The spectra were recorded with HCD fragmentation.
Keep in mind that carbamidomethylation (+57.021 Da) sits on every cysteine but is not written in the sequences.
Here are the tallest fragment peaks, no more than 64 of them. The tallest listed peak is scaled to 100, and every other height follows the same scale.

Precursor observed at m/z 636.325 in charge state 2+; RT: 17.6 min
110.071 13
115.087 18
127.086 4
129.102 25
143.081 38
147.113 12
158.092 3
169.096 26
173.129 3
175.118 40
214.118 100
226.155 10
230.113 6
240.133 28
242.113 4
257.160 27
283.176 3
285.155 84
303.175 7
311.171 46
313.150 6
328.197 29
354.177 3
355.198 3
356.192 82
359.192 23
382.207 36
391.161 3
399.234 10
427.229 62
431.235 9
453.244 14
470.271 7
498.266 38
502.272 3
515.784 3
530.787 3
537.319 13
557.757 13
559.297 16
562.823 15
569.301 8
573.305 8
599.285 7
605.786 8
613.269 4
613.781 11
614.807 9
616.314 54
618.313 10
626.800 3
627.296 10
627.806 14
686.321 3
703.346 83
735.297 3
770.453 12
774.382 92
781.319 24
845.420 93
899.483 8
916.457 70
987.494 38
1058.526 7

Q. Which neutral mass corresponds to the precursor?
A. Taking the proton mass 1.00728 off the m/z and then multiplying by 2 gives 1270.635 Da.

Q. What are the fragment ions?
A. 175.118 y1+ | 303.175 y2+ | 431.235 y3+ | 502.272 y4+ | 559.297 y5+ | 616.314 y6+ | 703.346 y7+ | 774.382 y8+ | 845.420 y9+ | 916.457 y10+ | 987.494 y11+ | 1058.526 y12+ | 143.081 b2+ | 214.118 b3+ | 285.155 b4+ | 356.192 b5+ | 427.229 b6+ | 498.266 b7+ | 569.301 b8+ | 158.092 y1-NH3+ | 599.285 y6-NH3+ | 686.321 y7-NH3+ | 115.087 a2+ | 257.160 a4+ | 328.197 a5+ | 399.234 a6+ | 470.271 a7+ | 627.806 parent-NH3++ | 230.113 int AAS

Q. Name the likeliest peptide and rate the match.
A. AAAAAAAASGGAQQR
P(correct): 99%

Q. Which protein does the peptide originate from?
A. AT-rich interactive domain-containing protein 1A (ARID1A, O14497), residues 342 to 356.

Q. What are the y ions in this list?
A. y1, y2, y3, y4, y5, y6, y7, y8, y9, y10, y11 and y12.

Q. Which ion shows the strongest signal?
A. m/z 214.118 is b3+: the first 3 residues (AAA), charge 1+.